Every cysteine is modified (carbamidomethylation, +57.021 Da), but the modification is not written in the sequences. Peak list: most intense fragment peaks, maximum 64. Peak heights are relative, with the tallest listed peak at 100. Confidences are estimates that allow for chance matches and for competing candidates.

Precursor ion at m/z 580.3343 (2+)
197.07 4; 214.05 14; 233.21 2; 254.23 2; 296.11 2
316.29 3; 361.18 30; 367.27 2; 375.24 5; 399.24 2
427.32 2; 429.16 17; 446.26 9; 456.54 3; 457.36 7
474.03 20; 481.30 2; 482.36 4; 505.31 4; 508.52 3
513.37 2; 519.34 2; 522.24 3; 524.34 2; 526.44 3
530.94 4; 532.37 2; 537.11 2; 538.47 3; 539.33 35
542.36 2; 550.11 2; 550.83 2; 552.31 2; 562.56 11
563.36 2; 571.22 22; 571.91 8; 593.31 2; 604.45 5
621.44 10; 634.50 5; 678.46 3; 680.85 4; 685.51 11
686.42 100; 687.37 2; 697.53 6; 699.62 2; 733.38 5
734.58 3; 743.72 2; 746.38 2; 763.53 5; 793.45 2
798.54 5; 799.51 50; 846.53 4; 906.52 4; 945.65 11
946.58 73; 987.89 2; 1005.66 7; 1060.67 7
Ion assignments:
686.42  y6
946.58  y8
799.51  y7
539.33  y5
361.18  b3
571.22  parent-H2O++
474.03  y8++
214.05  b2
621.44  b5
446.26  a4
1005.66  b9
457.36  b4-NH3
1060.67  y9
482.36  y4
197.07  b2-NH3
906.52  b8
530.94  y9++
678.46  b6
793.45  b7
367.27  y3
687.37  y6 M+1
254.23  y2
First choice: VNFLFGDIVK[Label:13C(6)15N(2)] (likely) / VNFLFGDLVK[Label:13C(6)15N(2)] (unlikely)
The I/L forms fit the peaks equally well.
Neutral mass: 1158.654 Da

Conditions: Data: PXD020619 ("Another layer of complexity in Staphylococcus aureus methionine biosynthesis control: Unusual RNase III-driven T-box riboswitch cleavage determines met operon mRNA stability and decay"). The biological material was derived from Staphylococcus aureus subsp. aureus str. Newman. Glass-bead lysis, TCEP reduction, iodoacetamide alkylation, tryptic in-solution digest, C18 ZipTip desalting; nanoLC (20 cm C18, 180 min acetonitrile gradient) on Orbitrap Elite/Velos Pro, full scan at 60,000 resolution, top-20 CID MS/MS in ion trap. Protease used: trypsin. Ion dissociation was performed by CID. The fragment scans are low resolution (about ±0.5 m/z).